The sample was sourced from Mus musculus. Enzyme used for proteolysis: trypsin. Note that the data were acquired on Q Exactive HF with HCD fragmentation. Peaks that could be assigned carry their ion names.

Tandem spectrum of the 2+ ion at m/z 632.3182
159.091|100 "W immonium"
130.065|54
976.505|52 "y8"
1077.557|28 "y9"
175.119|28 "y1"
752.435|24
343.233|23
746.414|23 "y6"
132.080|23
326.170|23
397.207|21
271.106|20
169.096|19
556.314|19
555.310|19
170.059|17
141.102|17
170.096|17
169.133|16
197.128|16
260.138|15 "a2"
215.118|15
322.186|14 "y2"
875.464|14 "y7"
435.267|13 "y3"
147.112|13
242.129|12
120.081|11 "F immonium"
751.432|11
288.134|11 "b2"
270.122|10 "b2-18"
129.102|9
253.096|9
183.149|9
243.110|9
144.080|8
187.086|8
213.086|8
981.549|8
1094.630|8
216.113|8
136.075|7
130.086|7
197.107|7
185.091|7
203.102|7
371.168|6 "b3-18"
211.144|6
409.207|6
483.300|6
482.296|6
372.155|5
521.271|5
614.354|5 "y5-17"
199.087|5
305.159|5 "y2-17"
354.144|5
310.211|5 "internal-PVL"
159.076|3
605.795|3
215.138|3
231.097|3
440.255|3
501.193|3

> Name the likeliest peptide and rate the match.
WTTEDPVLFR
Estimated confidence: 99%

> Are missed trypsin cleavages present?
No site was missed.

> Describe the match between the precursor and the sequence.
The calculated m/z equals 632.3220; accordingly, the error equals -6.1 ppm.